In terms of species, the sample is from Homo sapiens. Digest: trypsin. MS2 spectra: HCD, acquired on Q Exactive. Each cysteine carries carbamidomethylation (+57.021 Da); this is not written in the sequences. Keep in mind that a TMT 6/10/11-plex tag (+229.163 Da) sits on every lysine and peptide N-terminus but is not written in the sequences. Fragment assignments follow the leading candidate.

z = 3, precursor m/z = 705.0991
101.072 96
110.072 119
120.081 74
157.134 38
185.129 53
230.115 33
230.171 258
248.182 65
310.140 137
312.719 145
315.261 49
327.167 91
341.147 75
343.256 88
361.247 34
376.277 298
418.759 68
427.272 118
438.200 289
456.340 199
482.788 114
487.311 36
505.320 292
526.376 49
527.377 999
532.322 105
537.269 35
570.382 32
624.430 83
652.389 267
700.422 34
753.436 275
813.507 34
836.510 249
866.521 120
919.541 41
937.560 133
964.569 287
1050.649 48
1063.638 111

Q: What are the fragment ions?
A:
376.277,y1
505.320,y2
652.389,y3
753.436,y4
866.521,y5
937.560,y6
1050.649,y7
343.256,b1
456.340,b2
527.377,b3
624.430,b4
836.510,b6
964.569,b7
1063.638,b8
487.311,y2-18
919.541,y6-18
315.261,a1
157.134,int(IA-28)
185.129,int(IA)
310.140,int(PPD)
341.147,int(PDQ)
438.200,int(PPDQ)
537.269,int(PPDQV)
101.072,Imm-Q
120.081,Imm-F
230.171,whole tag

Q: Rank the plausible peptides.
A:
1. IIAPPDQVIALTFEK	confident, 99%

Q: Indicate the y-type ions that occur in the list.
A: y1, y2, y3, y4, y5, y6 and y7.

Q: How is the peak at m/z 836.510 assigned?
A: It is b6 at m/z 836.510: the first 6 residues (IIAPPD), charge 1+.

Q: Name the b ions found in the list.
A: b1, b2, b3, b4, b6, b7 and b8.